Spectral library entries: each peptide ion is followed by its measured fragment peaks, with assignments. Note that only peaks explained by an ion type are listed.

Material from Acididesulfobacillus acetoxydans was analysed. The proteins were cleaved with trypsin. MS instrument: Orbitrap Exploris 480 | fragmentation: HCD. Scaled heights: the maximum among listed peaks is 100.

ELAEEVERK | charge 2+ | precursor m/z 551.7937
102.056 17 a1
129.103 33 y1-H2O
147.114 7 y1
173.093 8 int(AE-CO)
201.089 18 int(AE)
215.140 75 a2
225.125 10 b2-H2O
243.136 30 b2
296.163 12 b3-H2O
303.216 12 y2
314.175 5 b3
330.132 7 int(AEE)
386.206 7 y6-H2O++
395.211 9 y6++
425.201 10 b4-H2O
430.729 29 y7++
432.260 15 y3
443.221 4 b4
487.271 13 y8++
531.328 31 y4
542.789 68 parent-H2O++
554.249 4 b5-H2O
642.360 7 y5-H2O
643.340 4 y5-NH3
660.372 51 y5
771.398 7 y6-H2O
789.414 48 y6
842.441 4 y7-H2O
860.452 100 y7
Estimated probability: 0.99

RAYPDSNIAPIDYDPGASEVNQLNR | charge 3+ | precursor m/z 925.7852
136.077 13 immonium Y
155.083 11 int(PG)
175.120 8 y1
183.150 14 int(PI-CO)
211.145 7 int(PI)
226.120 12 int(PGA)
289.165 9 y2
326.172 33 int(PID)
376.152 14 int(YPD)
391.212 7 b3
402.247 9 y3
459.228 9 b8++
489.239 13 int(PIDY)
494.748 8 b9++
495.249 8 b9++ 13C
592.807 79 y11++
603.289 13 b5
604.265 52 int(PIDYD)
644.351 24 y5
743.422 21 y6
804.368 37 b7
872.459 14 y7
889.461 10 a8
894.440 11 y16++
917.455 26 b8
959.495 35 y8
960.494 45 a9
988.490 100 b9
1030.543 9 y9
1031.538 11 y9 13C
1087.561 18 y10
1167.590 7 y11-NH3
1184.609 99 y11
1198.639 9 b11
1299.641 8 y12
1300.646 12 y12 13C
1313.649 11 b12
1591.740 20 b14
1592.738 35 b14 13C
1787.862 9 y16
Estimated probability: 0.99

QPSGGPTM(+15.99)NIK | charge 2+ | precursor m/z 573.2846
129.103 53 y1-H2O
130.087 28 y1-NH3
147.113 56 y1
202.083 7 int(SGG)
208.109 15 b2-H2O
209.093 21 b2-NH3
296.126 8 b3-NH3
353.147 9 b4-NH3
360.193 27 y6++
374.241 7 y3
388.703 12 y7++
410.169 11 b5-NH3
509.261 10 y10++
521.278 8 y4
564.284 100 parent-H2O++
607.286 7 b7-H2O
622.322 10 y5
655.376 12 y6-CH4SO
719.379 36 y6
754.326 7 b8-H2O
769.426 6 y8-CH4SO
776.402 22 y7
833.419 15 y8
856.461 19 y9-CH4SO
868.371 9 b9-H2O
920.459 31 y9
Estimated probability: 0.90

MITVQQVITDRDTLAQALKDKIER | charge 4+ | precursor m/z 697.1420
101.072 8 immonium Q
104.054 11 immonium M
173.130 14 int(TV-CO)
175.120 9 y1
201.124 8 int(TV)
215.141 5 int(IT)
217.138 72 a2
245.133 18 b2
328.169 7 b3-H2O
346.180 8 b3
427.242 4 b4-H2O
545.344 7 y4
586.347 4 y10++
625.016 5 y16+++
660.374 6 y5
662.707 4 y17+++
663.044 6 y17+++ 13C
692.633 4 parent-H2O++++
692.888 6 parent-NH3++++
738.419 10 y19+++
781.107 24 y20+++
781.437 42 y20+++ 13C
788.471 6 y6
814.135 17 y21+++
828.972 4 y14++
847.817 53 y22+++
848.144 100 y22+++ 13C
885.510 6 y23+++
885.840 12 y23+++ 13C
937.013 8 y16++
993.560 12 y17++
1043.086 7 y18++
1107.138 7 y19++
1171.148 6 y20++
1171.682 8 y10
Estimated probability: 0.99